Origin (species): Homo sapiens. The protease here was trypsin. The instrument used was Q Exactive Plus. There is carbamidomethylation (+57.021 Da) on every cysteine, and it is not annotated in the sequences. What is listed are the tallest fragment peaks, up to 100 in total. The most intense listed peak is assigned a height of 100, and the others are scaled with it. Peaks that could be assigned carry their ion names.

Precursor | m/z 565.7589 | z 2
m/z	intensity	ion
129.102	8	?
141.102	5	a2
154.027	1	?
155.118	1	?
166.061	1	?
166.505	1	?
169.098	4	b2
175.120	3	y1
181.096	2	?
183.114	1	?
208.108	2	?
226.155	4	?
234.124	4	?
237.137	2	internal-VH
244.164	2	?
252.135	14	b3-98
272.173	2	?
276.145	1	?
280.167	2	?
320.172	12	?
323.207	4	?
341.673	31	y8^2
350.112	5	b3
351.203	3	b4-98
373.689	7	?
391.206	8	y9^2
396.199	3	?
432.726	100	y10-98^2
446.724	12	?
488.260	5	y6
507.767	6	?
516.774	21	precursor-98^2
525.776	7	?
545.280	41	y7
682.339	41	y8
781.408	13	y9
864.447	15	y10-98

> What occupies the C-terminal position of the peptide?
Arginine, symbol R.

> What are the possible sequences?
APT[Phospho]VHGGAGGAR
Probability: 0.99